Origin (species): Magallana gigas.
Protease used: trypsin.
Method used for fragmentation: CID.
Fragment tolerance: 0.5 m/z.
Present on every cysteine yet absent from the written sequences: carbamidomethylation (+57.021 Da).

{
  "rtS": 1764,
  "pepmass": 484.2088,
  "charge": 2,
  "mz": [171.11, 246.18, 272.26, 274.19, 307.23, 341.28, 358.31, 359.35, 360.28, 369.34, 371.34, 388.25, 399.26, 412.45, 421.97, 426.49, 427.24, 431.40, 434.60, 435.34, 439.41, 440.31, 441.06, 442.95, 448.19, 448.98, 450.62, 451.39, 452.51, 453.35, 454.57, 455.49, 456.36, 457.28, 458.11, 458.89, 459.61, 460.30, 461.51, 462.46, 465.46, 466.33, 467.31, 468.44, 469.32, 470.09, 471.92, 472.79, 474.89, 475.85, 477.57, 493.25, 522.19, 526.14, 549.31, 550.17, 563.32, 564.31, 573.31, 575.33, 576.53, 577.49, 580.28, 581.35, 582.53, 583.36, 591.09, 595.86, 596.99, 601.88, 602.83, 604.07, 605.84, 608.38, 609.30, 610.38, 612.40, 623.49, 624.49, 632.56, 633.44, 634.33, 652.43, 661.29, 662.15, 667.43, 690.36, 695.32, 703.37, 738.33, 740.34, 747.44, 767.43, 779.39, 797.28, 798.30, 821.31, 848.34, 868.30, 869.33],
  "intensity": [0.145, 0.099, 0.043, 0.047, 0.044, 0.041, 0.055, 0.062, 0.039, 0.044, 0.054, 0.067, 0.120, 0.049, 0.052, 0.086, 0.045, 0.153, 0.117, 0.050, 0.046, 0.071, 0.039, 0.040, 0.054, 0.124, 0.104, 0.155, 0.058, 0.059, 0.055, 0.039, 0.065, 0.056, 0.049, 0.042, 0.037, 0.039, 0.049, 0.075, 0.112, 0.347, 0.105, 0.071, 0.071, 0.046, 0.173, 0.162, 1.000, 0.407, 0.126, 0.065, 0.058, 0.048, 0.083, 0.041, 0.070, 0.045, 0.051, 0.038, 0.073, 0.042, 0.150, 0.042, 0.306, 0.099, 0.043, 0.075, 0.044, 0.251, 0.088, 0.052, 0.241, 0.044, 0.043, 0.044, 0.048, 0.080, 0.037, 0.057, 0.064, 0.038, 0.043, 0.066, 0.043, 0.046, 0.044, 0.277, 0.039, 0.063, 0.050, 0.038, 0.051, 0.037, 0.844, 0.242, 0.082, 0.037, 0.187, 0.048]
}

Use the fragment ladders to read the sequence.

With a charge of 2+, the precursor at m/z 484.2088 amounts to 966.403 Da as a neutral molecule.

y series, read from the C-terminus, starting from water plus a proton (19.018):
y ion 493.25: +474.23 = an unresolved gap
y ion 580.28: +87.03 = S
y ion 740.34: +160.06 = C(+57.02)
y ion 797.28: +56.94 = G
y ion 868.30: +71.02 = A
Last y ion to whole peptide (MH+): 99.11 = V

b series from the N-terminal end, starting value H+ (1.007):
b2 171.11: +170.10 = perhaps A + V, or G + L/I (order unknown)
b ion 661.29: +490.18 = an unresolved gap
b ion 821.31: +160.02 = C(+57.02)
From the final b ion to the whole peptide (MH+ minus water): 128.09 = K/Q

b 661.29 plus y 493.25 differs from the neutral mass plus two protons by 186.12 = W

Match = VAGCSWCK, mass (calc.) = 966.405 Da. Caveat: nothing in these steps tells K from Q.

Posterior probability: 0.99
Marked peaks:
171.11 b2+
399.26 y6++
434.60 y7++
474.89 p-H2O++
493.25 y3+
580.28 y4+
581.35 y4+ isotope
661.29 b6+
740.34 y5+
797.28 y6+
798.30 y6+ isotope
821.31 b7+
868.30 y7+
869.33 y7+ isotope